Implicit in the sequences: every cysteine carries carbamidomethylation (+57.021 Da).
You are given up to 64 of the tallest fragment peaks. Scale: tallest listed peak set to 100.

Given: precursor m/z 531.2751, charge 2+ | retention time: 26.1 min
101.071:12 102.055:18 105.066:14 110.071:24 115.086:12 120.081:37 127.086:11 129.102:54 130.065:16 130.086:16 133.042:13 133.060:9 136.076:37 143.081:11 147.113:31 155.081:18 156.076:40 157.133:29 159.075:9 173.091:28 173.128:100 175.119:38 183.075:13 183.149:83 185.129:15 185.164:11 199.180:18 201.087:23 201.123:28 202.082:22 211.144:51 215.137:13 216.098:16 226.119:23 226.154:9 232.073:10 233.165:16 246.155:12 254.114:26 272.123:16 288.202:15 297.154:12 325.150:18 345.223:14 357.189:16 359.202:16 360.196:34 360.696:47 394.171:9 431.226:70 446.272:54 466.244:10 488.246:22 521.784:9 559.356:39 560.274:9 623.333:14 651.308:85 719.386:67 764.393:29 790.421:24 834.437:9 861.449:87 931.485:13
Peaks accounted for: 175.119 [y1], 288.202 [y2], 345.223 [y3], 446.272 [y4], 559.356 [y5], 719.386 [y6], 360.196 [y6^2], 790.421 [y7], 861.449 [y8], 431.226 [y8^2], 201.087 [b2], 272.123 [b3], 183.075 [b2-H2O], 254.114 [b3-H2O], 325.150 [b4-H2O], 102.055 [a1], 173.091 [a2], 133.042 [imm. C(cam)]
Candidate peptides:
* EAAACITGLR [very high, 99%]
Formula: C43H76N14O15S | Calculated mass: 1060.5335 Da | Precursor error: +2.0 ppm | Backbone bonds with an ion: 8 of 9 | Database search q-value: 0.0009 | Source protein: ATP-dependent RNA helicase A (DHX9, Q08211) | Taxon: Homo sapiens | Neutral mass: 1060.536 Da | Specificity: one end was not made by the enzyme | Order not shown by the fragments: E1-A2

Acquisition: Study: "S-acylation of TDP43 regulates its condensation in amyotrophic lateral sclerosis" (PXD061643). The sample comes from Homo sapiens. Recorded for this sample: strain: SH-SY5Y; material: cells; genotype: TurboID-TDP43 wild type; extract: streptavidin pull-down. Digestion of the proteins employed trypsin. Acquisition details: instrument Q Exactive, fragmentation HCD.